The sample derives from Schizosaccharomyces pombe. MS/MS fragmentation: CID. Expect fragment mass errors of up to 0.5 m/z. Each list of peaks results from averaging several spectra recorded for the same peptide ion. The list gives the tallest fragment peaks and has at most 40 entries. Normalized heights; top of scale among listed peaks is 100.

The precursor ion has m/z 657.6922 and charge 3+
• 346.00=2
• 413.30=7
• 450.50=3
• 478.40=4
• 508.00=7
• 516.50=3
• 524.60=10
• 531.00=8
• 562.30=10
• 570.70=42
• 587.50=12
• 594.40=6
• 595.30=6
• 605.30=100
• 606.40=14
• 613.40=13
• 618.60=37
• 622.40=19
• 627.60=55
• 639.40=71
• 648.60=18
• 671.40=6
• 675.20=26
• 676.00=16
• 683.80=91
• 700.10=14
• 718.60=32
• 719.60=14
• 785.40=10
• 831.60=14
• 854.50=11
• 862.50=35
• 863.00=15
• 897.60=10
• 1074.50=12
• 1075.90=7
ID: HIDASM[Oxidation]LLNELLPLFTK 99%
PTMs: oxidation on M6
Monoisotopic mass: 1970.0547 Da
Share of listed intensity explained: 67%
Protein match: eIF-2-alpha kinase activator gcn1 (gcn1, Q10105)
Position in protein: 392-408
Organism: Schizosaccharomyces pombe
Peak labels: 570.70 is b10++ | 587.50 is y5-H2O | 594.40 is y10++ | 605.30 is y5 | 606.40 is y5 M+1 | 618.60 is b11-H2O++ | 627.60 is b11++ | 671.40 is b6 | 675.20 is b12-H2O++ | 683.80 is b12++ | 718.60 is y6 | 719.60 is y6 M+1 | 831.60 is y7 | 862.50 is b15++ | 897.60 is b8 | 1074.50 is y9